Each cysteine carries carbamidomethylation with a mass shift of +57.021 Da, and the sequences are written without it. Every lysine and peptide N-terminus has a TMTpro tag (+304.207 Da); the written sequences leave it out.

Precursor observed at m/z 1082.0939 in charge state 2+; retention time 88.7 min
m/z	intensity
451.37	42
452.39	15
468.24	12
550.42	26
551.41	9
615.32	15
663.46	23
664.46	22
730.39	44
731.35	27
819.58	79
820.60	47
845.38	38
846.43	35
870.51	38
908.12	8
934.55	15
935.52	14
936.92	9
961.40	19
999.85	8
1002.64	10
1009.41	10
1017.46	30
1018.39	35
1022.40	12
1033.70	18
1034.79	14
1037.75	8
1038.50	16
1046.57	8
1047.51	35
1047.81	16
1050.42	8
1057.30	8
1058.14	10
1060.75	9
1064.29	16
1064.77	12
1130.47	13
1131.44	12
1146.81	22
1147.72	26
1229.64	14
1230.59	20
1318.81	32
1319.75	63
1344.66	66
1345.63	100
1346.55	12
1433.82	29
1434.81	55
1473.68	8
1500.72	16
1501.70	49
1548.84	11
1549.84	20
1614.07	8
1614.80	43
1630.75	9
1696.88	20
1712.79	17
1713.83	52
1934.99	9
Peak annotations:
y1+: 451.37
y2+: 550.42
y3+: 663.46
y5+: 819.58
y6+: 934.55
y7+: 1033.70
y8+: 1146.81
y10+: 1318.81
y11+: 1433.82
y12+: 1548.84
b1+: 468.24
b2+: 615.32
b3+: 730.39
b4+: 845.38
b6+: 1017.46
b7+: 1130.47
b8+: 1229.64
b9+: 1344.66
b11+: 1500.72
b13+: 1712.79
y1+ iso1: 452.39
y2+ iso1: 551.41
b3+ iso1: 731.35
y5+ iso1: 820.60
y7+ iso1: 1034.79
b7+ iso1: 1131.44
Proposed sequence: YFN[Deamidated]DGDIVDGVIVK, 0.99
Mods: deamidation on N3
Molecular formula: C87[13C]14H157N17[15N]4O30
Precursor error: -1.1 ppm
Bonds covered: 11 of 13

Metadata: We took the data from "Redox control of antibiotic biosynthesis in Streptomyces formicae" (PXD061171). Species of origin: Streptomyces formicae. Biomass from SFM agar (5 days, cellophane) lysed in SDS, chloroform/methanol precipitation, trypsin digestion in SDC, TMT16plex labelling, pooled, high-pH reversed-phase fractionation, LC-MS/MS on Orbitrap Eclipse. Experimental condition: material: whole-cell biomass; medium: SFM agar; time: 5 days growth. For digestion, trypsin was used. The instrument was Orbitrap Eclipse, and the fragmentation method was CID. Fragment m/z values are accurate only to about 0.5.